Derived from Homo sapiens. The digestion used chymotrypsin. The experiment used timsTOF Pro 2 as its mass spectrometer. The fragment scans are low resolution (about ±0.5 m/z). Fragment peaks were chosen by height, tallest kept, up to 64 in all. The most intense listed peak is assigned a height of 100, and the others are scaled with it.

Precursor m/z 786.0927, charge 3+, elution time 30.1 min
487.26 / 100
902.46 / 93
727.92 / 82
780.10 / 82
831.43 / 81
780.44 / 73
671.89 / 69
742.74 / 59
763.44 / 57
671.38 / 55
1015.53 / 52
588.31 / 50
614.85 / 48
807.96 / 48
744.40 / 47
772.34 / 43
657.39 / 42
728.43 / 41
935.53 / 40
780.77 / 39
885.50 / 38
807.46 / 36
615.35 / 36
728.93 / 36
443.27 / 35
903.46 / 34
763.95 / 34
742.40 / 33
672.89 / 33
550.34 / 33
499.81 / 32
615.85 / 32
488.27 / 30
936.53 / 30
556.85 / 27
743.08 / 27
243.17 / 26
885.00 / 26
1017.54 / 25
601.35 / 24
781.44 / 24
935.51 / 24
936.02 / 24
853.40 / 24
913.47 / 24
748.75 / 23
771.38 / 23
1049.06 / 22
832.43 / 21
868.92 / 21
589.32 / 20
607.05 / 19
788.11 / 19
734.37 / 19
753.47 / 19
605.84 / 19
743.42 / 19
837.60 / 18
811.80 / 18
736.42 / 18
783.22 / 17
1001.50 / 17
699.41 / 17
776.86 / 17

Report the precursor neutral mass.
Take the m/z, subtract 1.00728, multiply what remains by 3, and you get 2355.256 Da.

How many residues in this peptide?
22 residues long.

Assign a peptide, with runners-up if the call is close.
  KGAGTNEKVLTEIIASRTPEEL (confidence 0.99)

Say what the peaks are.
487.26 is y4; 588.31 is y5; 744.40 is y6; 831.43 is y7; 902.46 is y8; 1015.53 is y9; 736.42 is y13++; 885.50 is b9; 443.27 is b9++; 499.81 is b10++; 550.34 is b11++; 614.85 is b12++; 671.38 is b13++; 727.92 is b14++; 763.44 is b15++; 885.00 is b17++; 935.53 is b18++; 1049.06 is b20++; 699.41 is b20+++; 243.17 is y2-H2O; 605.84 is b12-H2O++; 780.10 is parent-H2O+++; 488.27 is y4 M+1; 589.32 is y5 M+1; 832.43 is y7 M+1; 903.46 is y8 M+1

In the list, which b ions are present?
b9, b10, b11, b12, b13, b14, b15, b17, b18 and b20.

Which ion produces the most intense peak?
m/z 487.26 is y4: the last 4 residues (PEEL), charge 1+.

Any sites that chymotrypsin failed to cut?
1, namely after L10.